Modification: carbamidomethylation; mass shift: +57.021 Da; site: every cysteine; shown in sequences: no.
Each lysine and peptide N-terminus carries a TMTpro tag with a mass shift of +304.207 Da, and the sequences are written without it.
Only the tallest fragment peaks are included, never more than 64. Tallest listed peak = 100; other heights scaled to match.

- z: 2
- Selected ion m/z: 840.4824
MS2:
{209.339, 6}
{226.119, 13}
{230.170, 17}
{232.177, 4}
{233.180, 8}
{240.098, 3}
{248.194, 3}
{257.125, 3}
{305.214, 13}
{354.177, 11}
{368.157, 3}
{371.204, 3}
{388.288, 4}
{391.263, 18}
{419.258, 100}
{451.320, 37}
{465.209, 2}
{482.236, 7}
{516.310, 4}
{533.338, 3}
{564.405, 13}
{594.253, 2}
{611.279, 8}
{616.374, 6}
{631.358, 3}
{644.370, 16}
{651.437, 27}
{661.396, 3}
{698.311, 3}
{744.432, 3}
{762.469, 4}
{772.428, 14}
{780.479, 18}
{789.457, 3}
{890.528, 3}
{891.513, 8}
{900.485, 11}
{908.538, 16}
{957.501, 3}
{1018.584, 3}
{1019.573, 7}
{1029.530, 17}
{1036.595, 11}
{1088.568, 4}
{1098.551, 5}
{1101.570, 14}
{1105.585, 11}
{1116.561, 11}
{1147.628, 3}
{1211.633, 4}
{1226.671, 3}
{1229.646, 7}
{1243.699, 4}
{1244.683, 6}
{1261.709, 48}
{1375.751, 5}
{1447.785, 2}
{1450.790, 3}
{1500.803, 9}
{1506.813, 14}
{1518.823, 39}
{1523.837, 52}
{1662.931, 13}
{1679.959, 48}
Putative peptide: NPQQQESLK
Reliability: 0.99
PTMs: only the fixed ones; Elemental formula: C60[13C]14H124N16[15N]4O23; Intensity explained: 70%; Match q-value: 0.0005; Organism: Homo sapiens; Neutral mass: 1678.950 Da
Peak identities: 451.32 (y1); 564.41 (y2); 651.44 (y3); 780.48 (y4); 908.54 (y5); 1036.60 (y6); 1261.71 (y8); 631.36 (y8^2+); 419.26 (b1); 516.31 (b2); 644.37 (b3); 772.43 (b4); 900.49 (b5); 1029.53 (b6); 1116.56 (b7); 1229.65 (b8); 762.47 (y4-H2O); 890.53 (y5-H2O); 891.51 (y5-NH3); 1018.58 (y6-H2O); 1019.57 (y6-NH3); 1147.63 (y7-NH3); 1243.70 (y8-H2O); 1244.68 (y8-NH3); 1098.55 (b7-H2O); 1211.63 (b8-H2O); 391.26 (a1); 616.37 (a3); 744.43 (a4); 1088.57 (a7); 1679.96 (prec); 226.12 (internal PQ); 257.13 (internal QQ); 354.18 (internal PQQ); 482.24 (internal PQQQ); 611.28 (internal PQQQE); 698.31 (internal PQQQES); 305.21 (whole tag)

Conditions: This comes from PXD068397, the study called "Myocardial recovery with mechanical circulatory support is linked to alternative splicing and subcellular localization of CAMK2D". This one is from Homo sapiens. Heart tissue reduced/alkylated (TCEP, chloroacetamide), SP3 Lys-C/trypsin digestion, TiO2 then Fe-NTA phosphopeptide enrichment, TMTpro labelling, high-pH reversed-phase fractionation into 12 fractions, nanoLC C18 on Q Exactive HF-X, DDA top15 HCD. Digestion was done with trypsin. Instrument for these spectra: Q Exactive HF-X. Note that fragments of known charge are reported as if singly charged.